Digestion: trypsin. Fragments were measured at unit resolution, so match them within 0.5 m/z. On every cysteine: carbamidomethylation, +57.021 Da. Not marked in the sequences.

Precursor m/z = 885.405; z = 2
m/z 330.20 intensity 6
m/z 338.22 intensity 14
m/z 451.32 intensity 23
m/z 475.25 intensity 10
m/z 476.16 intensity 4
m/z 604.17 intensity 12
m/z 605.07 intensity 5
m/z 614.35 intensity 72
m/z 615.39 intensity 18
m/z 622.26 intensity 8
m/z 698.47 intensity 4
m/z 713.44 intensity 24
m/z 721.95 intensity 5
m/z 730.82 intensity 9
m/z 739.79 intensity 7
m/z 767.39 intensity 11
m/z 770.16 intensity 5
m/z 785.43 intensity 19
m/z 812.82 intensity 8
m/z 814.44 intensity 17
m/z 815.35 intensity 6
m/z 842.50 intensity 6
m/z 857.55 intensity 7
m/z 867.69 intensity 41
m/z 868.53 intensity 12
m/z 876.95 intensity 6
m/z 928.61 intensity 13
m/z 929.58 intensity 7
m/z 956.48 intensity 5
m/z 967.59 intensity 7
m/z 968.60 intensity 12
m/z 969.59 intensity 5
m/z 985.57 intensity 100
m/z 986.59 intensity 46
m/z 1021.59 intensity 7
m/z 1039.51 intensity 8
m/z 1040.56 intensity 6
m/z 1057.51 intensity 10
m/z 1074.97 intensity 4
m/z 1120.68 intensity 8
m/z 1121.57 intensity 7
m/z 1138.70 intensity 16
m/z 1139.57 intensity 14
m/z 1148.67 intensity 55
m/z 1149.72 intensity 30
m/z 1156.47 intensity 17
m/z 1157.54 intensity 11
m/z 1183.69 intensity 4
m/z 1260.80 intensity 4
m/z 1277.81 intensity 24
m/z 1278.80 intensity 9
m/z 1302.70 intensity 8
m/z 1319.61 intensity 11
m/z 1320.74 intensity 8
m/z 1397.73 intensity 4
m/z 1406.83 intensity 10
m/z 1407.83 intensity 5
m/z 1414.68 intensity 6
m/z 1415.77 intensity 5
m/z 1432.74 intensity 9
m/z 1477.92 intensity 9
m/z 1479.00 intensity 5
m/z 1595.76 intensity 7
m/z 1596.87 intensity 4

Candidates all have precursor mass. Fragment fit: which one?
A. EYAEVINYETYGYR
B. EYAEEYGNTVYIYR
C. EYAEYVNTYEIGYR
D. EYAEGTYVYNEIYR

(B)
Ion matches (b and y): 8 for A, 21 for B, 8 for C and 12 for D.

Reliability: secure, 99%
Matched peaks: 338.22 (y2), 451.32 (y3), 614.35 (y4), 713.44 (y5), 814.44 (y6), 928.61 (y7), 985.57 (y8), 1148.67 (y9), 1277.81 (y10), 1406.83 (y11), 1477.92 (y12), 622.26 (b5), 785.43 (b6), 842.50 (b7), 956.48 (b8), 1057.51 (b9), 1156.47 (b10), 1319.61 (b11), 1432.74 (b12), 1595.76 (b13), 967.59 (y8-18), 968.60 (y8-17), 1260.80 (y10-17), 475.25 (b4-18), 604.17 (b5-18), 767.39 (b6-18), 1039.51 (b9-18), 1302.70 (b11-17), 1414.68 (b12-18), 476.16 (b4-18 13C), 605.07 (b5-18 13C), 615.39 (y4 13C), 815.35 (y6 13C), 929.58 (y7 13C), 969.59 (y8-17 13C), 986.59 (y8 13C), 1149.72 (y9 13C), 1157.54 (b10 13C), 1278.80 (y10 13C), 1320.74 (b11 13C), 1407.83 (y11 13C), 1479.00 (y12 13C), 1596.87 (b13 13C)